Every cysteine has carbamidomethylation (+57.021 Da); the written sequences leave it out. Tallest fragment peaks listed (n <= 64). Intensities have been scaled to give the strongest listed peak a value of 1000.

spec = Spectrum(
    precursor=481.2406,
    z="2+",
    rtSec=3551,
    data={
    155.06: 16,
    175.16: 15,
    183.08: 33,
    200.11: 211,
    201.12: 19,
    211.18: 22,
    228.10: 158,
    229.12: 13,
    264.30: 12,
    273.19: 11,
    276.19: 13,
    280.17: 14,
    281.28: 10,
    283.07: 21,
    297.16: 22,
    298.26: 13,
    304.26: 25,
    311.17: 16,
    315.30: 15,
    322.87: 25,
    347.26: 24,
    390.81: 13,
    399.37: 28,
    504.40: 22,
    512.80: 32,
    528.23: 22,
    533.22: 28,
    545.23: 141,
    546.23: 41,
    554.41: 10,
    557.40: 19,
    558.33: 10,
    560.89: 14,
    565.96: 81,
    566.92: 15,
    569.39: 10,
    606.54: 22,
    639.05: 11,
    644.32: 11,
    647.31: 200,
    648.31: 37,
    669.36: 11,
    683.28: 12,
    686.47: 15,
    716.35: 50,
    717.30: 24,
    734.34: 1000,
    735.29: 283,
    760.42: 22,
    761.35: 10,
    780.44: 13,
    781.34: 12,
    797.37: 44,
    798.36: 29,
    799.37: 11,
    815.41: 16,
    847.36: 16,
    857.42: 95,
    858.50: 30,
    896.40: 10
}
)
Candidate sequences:
* NLSNWAEK | 0.99
PTMs: none
Elemental formula: C42H64N12O14
Explained intensity: 65%
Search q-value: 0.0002
Organism: Bdellovibrio bacteriovorus
Fragment matches: y3 +AEK at 347.26; y4 +W at 533.22; y5 +N at 647.31; y6 +S at 734.34; b2 +NL at 228.10; y6-H2O at 716.35; b2-NH3 at 211.18; b3-H2O at 297.16; b7-H2O at 797.37; a2 at 200.11; y5 M+1 at 648.31; y6 M+1 at 735.29

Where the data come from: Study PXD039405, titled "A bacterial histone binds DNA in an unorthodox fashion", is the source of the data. Experimental condition: organism: Bdellovibrio bacteriovorus; material: cells; extract: sucrose gradient top fraction (soluble cytosolic proteins); method: LTQ Orbitrap Velos, CID, 120 min stepped gradient. Digestion was done with trypsin. Fragmentation technique: CID. Fragment tolerance: 0.5 m/z.